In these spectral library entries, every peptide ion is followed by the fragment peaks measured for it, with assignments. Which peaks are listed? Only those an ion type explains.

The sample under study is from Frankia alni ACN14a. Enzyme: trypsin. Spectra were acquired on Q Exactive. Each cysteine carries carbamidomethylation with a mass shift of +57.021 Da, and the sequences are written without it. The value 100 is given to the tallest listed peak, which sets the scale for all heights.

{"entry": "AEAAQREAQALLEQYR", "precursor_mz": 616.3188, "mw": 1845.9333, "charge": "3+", "ms2": [[136.076, 15, "Y immonium"], [157.134, 16, "AL-CO internal"], [158.093, 8, "y1-NH3"], [173.092, 98, "a2"], [175.119, 24, "y1"], [185.129, 16, "AL internal"], [201.087, 71, "b2"], [272.124, 17, "b3"], [338.182, 6, "y2"], [466.241, 19, "y3"], [478.234, 10, "b9^2"], [513.751, 10, "b10^2"], [595.284, 49, "y4"], [627.321, 10, "b6"], [688.865, 7, "y11^2"], [708.368, 68, "y5"], [744.387, 6, "y12-NH3^2"], [752.897, 16, "y12^2"], [755.381, 13, "b14^2"], [788.417, 32, "y13^2"], [815.424, 12, "y14-NH3^2"], [821.449, 30, "y6"], [823.935, 100, "y14^2"], [827.405, 18, "b8"], [888.458, 7, "y15^2"], [892.488, 30, "y7"], [955.457, 11, "b9"], [998.498, 7, "a10"], [1026.495, 21, "b10"]]}
Confidence: very high

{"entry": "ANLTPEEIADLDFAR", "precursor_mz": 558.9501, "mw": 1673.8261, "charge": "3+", "ms2": [[120.081, 42, "F immonium"], [157.134, 9, "IA-CO internal"], [158.093, 12, "a2"], [169.061, 14, "b2-NH3"], [171.113, 10, "TP-CO internal"], [175.119, 48, "y1"], [185.129, 9, "IA internal"], [186.087, 61, "b2"], [187.071, 10, "AD internal"], [187.144, 14, "LT-CO internal"], [197.129, 23, "LT-H2O internal"], [199.108, 22, "TP internal"], [201.123, 29, "DL-CO internal"], [215.139, 21, "LT internal"], [227.103, 34, "PE internal"], [229.117, 13, "DL internal"], [246.155, 12, "y2"], [299.172, 23, "b3"], [300.157, 8, "IAD internal"], [311.172, 9, "y5^2"], [328.150, 8, "TPE internal"], [344.147, 7, "DLD internal"], [356.146, 75, "PEE internal"], [376.196, 7, "y3-NH3"], [382.208, 9, "b4-H2O"], [383.193, 13, "b4-NH3"], [393.225, 79, "y3"], [400.219, 27, "b4"], [441.235, 10, "LTPE internal"], [469.231, 16, "PEEI internal"], [508.251, 74, "y4"], [621.336, 64, "y5"], [638.314, 9, "y11^2"], [655.289, 16, "PEEIAD internal"], [736.363, 96, "y6"], [755.353, 22, "b7"], [807.400, 100, "y7"], [920.478, 17, "y8"], [1049.528, 13, "y9"], [1178.567, 7, "y10"]]}
Confidence: very high

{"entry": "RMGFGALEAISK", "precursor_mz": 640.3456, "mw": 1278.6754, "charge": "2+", "ms2": [[101.108, 4, "K immonium"], [102.055, 15, "E immonium"], [112.087, 3, "R-NH3 immonium"], [120.081, 5, "F immonium"], [129.102, 41, "y1-H2O"], [130.086, 17, "y1-NH3"], [147.113, 40, "y1"], [157.133, 4, "AL-CO internal"], [185.129, 3, "AL internal"], [201.087, 2, "EA internal"], [201.122, 5, "IS internal"], [215.139, 7, "LE-CO internal"], [216.135, 22, "y2-H2O"], [217.119, 3, "y2-NH3"], [225.124, 3, "LE-H2O internal"], [234.145, 100, "y2"], [243.134, 7, "LE internal"], [272.163, 3, "AIS internal"], [310.653, 3, "b6^2"], [347.228, 16, "y3"], [367.195, 9, "b7^2"], [418.267, 14, "y4"], [431.715, 24, "b8^2"], [458.232, 3, "b9-H2O^2"], [467.234, 12, "b9^2"], [492.241, 3, "b4"], [547.311, 3, "y5"], [549.266, 3, "b5"], [620.297, 21, "b6"], [631.343, 10, "precursor-H2O^2"], [631.837, 15, "precursor-NH3^2"], [705.388, 4, "a7"], [733.381, 23, "b7"], [834.432, 8, "a8"], [862.424, 59, "b8"], [905.466, 14, "a9"], [916.435, 5, "b9-NH3"], [933.461, 82, "b9"], [1018.551, 48, "a10"], [1046.546, 43, "b10"], [1105.586, 8, "a11"], [1115.574, 3, "b11-H2O"], [1133.577, 15, "b11"]]}
Confidence: very high